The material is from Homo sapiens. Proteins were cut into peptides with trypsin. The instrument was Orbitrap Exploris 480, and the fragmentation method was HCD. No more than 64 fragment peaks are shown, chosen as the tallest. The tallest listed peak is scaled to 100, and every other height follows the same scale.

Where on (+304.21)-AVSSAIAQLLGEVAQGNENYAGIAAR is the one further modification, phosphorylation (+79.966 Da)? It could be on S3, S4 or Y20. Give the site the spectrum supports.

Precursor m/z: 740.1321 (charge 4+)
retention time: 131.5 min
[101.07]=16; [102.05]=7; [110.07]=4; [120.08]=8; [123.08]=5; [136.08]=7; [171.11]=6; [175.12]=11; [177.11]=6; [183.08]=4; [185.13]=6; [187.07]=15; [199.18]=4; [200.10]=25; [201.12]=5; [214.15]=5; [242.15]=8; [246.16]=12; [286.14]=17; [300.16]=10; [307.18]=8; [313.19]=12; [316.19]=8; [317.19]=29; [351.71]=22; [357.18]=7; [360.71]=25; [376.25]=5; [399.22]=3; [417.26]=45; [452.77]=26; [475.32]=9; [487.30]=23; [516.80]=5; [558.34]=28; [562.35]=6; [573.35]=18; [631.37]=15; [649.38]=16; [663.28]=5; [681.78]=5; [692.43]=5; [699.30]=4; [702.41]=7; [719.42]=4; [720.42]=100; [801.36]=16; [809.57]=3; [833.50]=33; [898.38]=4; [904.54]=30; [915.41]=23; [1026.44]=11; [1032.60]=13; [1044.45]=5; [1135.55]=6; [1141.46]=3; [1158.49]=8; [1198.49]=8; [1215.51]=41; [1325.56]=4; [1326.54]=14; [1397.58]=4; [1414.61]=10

The assignment to Y20 agrees with b5 at 720.42, b6 at 833.50 and y11 at 1215.51, while the assignment to S4 does not. The observation of b5 at 720.42, b6 at 833.50 and y11 at 1215.51 is consistent with Y20 and inconsistent with S3. Y20 bears the modification, and the peptide is (+304.21)-AVSSAIAQLLGEVAQGNENY(+79.97)AGIAAR.

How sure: secure
Peak assignments: {"175.12": "y1", "246.16": "y2", "317.19": "y3", "487.30": "y5", "558.34": "y6", "801.36": "y7", "915.41": "y8", "1044.45": "y9", "1158.49": "y10", "1215.51": "y11", "1414.61": "y13", "376.25": "b1", "475.32": "b2", "562.35": "b3", "649.38": "b4", "720.42": "b5", "833.50": "b6", "904.54": "b7", "1032.60": "b8", "898.38": "y8-NH3", "1026.44": "y9-H2O", "1141.46": "y10-NH3", "1198.49": "y11-NH3", "1325.56": "y12-H2O", "1326.54": "y12-NH3", "663.28": "y12-H2O^2+", "1397.58": "y13-NH3", "699.30": "y13-NH3^2+", "631.37": "b4-H2O", "702.41": "b5-H2O", "692.43": "a5", "171.11": "internal-LG", "185.13": "internal-AI", "187.07": "internal-GE", "200.10": "internal-AQ", "214.15": "internal-QL-CO", "242.15": "internal-QL", "286.14": "internal-GEV", "300.16": "internal-LGE", "313.19": "internal-IAQ", "357.18": "internal-GEVA", "399.22": "internal-LGEV", "101.07": "imm Q", "102.05": "imm E", "136.08": "imm Y"}